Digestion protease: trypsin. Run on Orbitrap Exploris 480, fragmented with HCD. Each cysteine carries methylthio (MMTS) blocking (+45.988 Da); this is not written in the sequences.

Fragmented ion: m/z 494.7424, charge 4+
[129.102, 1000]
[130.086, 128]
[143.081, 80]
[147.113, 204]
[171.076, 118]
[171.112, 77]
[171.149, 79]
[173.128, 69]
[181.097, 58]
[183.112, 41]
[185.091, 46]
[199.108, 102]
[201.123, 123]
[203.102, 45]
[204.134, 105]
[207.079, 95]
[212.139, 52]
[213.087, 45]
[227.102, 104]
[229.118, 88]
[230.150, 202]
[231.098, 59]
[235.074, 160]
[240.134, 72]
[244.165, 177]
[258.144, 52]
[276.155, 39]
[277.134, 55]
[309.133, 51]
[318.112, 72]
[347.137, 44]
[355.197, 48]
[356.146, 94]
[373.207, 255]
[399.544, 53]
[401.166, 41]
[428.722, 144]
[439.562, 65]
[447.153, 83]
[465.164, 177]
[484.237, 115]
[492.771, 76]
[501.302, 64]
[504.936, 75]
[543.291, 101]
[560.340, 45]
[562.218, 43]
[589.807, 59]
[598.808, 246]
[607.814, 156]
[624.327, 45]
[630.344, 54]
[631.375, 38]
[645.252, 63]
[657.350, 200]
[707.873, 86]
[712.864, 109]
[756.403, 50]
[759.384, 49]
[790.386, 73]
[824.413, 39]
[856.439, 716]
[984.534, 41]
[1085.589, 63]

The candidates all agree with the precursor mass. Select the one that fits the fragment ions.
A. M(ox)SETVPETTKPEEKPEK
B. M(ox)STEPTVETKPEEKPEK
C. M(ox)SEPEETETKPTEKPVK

M(ox)STEPTVETKPEEKPEK, option B.

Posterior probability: 0.99
Ions assigned: 147.113 (y1) | 276.155 (y2) | 373.207 (y3) | 501.302 (y4) | 630.344 (y5) | 759.384 (y6) | 856.439 (y7) | 428.722 (y7(2+)) | 984.534 (y8) | 492.771 (y8(2+)) | 1085.589 (y9) | 543.291 (y9(2+)) | 607.814 (y10(2+)) | 657.350 (y11(2+)) | 707.873 (y12(2+)) | 756.403 (y13(2+)) | 235.074 (b2) | 465.164 (b4) | 562.218 (b5) | 129.102 (y1-H2O) | 130.086 (y1-NH3) | 258.144 (y2-H2O) | 355.197 (y3-H2O) | 598.808 (y10-H2O(2+)) | 171.076 (b2-CH4SO) | 318.112 (b3-H2O) | 401.166 (b4-CH4SO) | 447.153 (b4-H2O) | 645.252 (b6-H2O) | 207.079 (a2) | 171.112 (int PT-CO) | 173.128 (int TV-CO) | 181.097 (int PT-H2O) | 183.112 (int TV-H2O) | 199.108 (int PT) | 201.123 (int TV) | 203.102 (int TE-CO) | 212.139 (int TK-H2O) | 213.087 (int TE-H2O) | 227.102 (int EP) | 229.118 (int VE) | 230.150 (int TK) | 231.098 (int TE) | 356.146 (int PEE) | 484.237 (int KPEE)